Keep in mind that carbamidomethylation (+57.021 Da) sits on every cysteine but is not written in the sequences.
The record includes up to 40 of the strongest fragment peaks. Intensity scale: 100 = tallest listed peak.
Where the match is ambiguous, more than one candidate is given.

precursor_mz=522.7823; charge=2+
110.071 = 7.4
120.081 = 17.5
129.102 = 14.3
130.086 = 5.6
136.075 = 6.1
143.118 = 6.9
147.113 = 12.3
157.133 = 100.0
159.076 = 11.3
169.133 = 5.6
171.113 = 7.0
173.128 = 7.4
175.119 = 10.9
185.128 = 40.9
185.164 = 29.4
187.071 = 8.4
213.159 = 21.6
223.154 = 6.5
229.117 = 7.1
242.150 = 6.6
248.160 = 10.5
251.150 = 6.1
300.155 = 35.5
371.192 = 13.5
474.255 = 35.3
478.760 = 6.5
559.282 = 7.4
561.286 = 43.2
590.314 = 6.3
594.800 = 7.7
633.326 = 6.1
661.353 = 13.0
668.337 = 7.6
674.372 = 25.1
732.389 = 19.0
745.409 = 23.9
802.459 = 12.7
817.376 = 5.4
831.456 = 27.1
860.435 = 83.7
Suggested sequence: ALDAISPETK
Confidence: firm
Elemental formula: C45H77N11O17
Calculated monoisotopic mass: 1043.5499 Da
Mass error: +0.2 ppm
Explained intensity: 65%
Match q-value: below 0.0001
Neutral mass: 1043.550 Da
Residues the ladder does not order: A1-L2, P7-E8
Annotation: 157.13 a(2), 860.44 y(8), 561.29 y(5), 185.13 b(2), 300.16 b(3), 474.26 y(4), 674.37 y(6), 745.41 y(7), 129.10 y(1)-18, 371.19 b(4), 147.11 y(1), 159.08 int DA-28, 248.16 y(2), 187.07 int DA, 229.12 int LD, 130.09 y(1)-17
Further peaks fit a co-eluting peptide: LVVAAGTEGVK (2+, m/z 522.31): 213.16 b(2), 590.31 y(6), 661.35 y(7), 732.39 y(8), 831.46 y(9)

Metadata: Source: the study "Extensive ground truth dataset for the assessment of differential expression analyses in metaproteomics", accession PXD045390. The sample was digested using trypsin. Instrument used: Orbitrap Exploris 480. Fragmentation used: HCD.